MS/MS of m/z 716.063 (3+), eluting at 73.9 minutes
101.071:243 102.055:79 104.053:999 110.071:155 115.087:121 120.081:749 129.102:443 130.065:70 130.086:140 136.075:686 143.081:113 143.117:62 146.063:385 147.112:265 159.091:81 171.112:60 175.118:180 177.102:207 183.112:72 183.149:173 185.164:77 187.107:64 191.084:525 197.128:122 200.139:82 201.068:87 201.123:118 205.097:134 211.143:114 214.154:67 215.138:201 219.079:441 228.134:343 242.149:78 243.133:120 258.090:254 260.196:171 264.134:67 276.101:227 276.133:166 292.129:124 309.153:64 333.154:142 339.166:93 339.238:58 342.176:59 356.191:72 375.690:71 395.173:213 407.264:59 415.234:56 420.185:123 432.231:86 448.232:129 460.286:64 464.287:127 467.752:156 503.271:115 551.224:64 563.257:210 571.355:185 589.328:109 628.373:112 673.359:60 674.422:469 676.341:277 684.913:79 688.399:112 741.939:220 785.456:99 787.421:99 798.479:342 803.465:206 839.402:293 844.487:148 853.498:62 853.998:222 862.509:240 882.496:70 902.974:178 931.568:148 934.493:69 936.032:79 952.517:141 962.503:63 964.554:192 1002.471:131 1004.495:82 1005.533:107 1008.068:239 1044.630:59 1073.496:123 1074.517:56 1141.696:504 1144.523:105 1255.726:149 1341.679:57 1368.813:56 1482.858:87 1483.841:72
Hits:
* MSGFQINLNPLKEPLGFIK - 0.99
Modified residues: none; Molecular formula: C100H160N24O26S; Calculated monoisotopic mass: 2145.1656 Da; Intensity explained: 63%; Protein: Synaptophysin-like protein 1 (SYPL1, Q16563); Residues: 19-37; Taxon: Homo sapiens; Measured neutral mass: 2145.167 Da; Stretches of unproven order: P14-L15
Fragment annotation:
104.053  imm M
120.081  imm F
191.084  a2
1141.696  y10
674.422  y6
129.102  y1-H2O
219.079  b2
228.134  int IN
798.479  y14++
147.112  y1
258.090  b3-H2O
101.071  imm Q
862.509  y15++
1008.068  y18++
276.101  b3
853.998  y15-NH3++
741.939  y13++
177.102  int GF-CO
803.465  y7
964.554  y17++
571.355  y10++
183.149  int PL-CO
260.196  y2
276.133  int FQ
1255.726  y11
931.568  y8
333.154  int GFQ
130.086  y1-NH3
205.097  int GF
464.287  y4
292.129  int SGF
420.185  int SGFQ
211.143  int PL
628.373  y11++
785.456  y7-H2O
201.068  b2-H2O
1482.858  y13
200.139  int IN-CO
936.032  y16++
102.055  imm E
684.913  y12++
242.149  int QI
356.191  int QIN
214.154  int QI-CO
551.224  b5
143.117  int LG-CO
853.498  y15-H2O++
171.112  int LG
1044.630  y9
407.264  y3
342.176  int NLN
339.238  int PLK
415.234  int PLGF
1368.813  y12

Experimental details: The analysed material came from Homo sapiens. Sample details: material: ejaculated spermatozoa. Digestion of the proteins employed trypsin. The experiment used HCD for fragmentation.